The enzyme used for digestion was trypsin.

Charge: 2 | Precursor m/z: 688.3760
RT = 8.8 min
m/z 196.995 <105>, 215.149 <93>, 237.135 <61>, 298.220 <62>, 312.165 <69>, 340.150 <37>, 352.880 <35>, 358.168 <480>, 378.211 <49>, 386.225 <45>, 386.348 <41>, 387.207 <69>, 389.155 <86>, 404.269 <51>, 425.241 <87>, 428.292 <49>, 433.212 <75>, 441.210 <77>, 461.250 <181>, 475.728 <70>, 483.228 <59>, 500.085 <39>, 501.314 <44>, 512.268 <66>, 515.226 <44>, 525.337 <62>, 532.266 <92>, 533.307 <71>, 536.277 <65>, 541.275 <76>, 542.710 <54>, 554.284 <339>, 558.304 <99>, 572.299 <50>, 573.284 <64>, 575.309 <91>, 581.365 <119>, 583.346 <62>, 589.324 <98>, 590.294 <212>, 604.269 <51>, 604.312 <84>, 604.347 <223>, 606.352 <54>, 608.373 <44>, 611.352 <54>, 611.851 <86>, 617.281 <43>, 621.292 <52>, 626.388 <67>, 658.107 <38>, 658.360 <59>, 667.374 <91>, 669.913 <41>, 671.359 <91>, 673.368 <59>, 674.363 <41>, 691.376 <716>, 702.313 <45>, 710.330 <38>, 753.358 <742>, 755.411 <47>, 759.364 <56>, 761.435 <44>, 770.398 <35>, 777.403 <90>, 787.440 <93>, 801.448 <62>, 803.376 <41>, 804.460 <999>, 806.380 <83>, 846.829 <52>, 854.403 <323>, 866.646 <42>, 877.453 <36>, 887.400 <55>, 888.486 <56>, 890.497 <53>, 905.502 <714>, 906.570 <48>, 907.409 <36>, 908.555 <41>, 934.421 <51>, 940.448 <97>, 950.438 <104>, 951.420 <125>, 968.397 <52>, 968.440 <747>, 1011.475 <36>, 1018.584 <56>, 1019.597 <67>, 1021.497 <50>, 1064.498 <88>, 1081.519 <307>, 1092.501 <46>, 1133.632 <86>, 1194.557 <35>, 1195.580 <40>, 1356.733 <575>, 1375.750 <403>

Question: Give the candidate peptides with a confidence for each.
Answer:
#1 ELDLTISAETRK (99%)

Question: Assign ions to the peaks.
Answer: 340.150 b(3)-H2O, 358.168 b(3), 404.269 y(3), 533.307 y(4), 554.284 b(5)-H2O, 558.304 y(10)-H2O 2+, 572.299 b(5), 604.347 y(5), 667.374 b(6)-H2O, 673.368 y(6)-H2O, 674.363 y(6)-NH3, 691.376 y(6), 787.440 y(7)-NH3, 804.460 y(7), 888.486 y(8)-NH3, 905.502 y(8), 1018.584 y(9), 1133.632 y(10), 1375.750 prec

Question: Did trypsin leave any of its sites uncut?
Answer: 1 missed: after R11.

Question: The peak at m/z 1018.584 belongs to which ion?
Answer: m/z 1018.584 is due to y(9), that is, the last 9 residues (LTISAETRK), charge 1+.

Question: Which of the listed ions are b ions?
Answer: b3 and b5.